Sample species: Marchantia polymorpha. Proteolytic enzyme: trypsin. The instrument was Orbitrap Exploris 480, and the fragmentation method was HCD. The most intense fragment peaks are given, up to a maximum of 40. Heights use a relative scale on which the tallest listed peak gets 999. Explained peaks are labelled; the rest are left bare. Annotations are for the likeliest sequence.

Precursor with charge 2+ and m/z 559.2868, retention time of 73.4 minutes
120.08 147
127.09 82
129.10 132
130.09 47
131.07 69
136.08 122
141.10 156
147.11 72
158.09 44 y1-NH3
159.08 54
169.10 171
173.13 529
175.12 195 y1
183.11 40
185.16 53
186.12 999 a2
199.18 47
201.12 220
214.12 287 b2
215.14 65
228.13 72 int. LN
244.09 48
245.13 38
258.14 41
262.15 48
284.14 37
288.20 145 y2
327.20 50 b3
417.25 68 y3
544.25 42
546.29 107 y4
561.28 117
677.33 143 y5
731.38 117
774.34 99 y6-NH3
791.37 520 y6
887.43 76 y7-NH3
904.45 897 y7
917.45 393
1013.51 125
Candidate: NVLNMEELR - firm
Mass error: -0.6 ppm | Matched intensity: 55% | Backbone bonds with an ion: 7 of 8 | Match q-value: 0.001 | Order not shown by the fragments: N1-V2